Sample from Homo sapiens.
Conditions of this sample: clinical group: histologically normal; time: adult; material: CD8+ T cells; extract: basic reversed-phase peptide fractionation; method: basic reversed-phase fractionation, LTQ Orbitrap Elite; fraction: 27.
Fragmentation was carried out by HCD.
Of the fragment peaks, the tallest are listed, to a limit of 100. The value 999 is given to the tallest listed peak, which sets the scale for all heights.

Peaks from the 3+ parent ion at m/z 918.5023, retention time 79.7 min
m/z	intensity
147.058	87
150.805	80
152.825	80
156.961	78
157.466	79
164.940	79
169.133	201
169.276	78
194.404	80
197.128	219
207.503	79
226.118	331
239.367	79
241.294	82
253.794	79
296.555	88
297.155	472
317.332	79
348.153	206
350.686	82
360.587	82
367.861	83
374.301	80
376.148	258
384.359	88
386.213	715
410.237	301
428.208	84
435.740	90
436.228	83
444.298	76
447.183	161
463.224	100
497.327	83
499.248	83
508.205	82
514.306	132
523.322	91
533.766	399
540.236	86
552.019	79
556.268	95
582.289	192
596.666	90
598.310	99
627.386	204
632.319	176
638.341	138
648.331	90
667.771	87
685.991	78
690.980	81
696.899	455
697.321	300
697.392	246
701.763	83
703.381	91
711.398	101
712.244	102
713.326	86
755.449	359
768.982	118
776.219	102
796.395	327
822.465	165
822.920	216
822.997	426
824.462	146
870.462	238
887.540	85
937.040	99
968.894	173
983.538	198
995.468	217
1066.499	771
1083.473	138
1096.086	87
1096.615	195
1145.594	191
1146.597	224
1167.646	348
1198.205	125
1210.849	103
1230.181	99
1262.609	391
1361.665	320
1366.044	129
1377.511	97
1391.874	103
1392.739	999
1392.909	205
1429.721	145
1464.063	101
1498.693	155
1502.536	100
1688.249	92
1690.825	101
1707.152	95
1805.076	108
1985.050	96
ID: PYDAIHVGAAAPVVPQALIDQLKPGGR
How sure: probable, 90%
Calculated mass: 2752.5024 Da
Precursor error: -6.3 ppm
Intensity explained: 31%
Cleavages seen: 14 of 26
Organism: Homo sapiens
Order taken from the database: P1-D3, I5-H6, G8-A10, P15-L18, P24-R27
Interpreted peaks: 297.155: PQA internal; 348.153: a3; 376.148: b3; 386.213: y4; 410.237: PQAL internal; 435.740: y8++; 447.183: b4; 514.306: y5; 523.322: PQALI internal; 533.766: b11++; 582.289: b12++; 627.386: y6; 696.899: y13++; 697.321: b6; 755.449: y7; 796.395: b7; 870.462: y8; 983.538: y9; 995.468: b10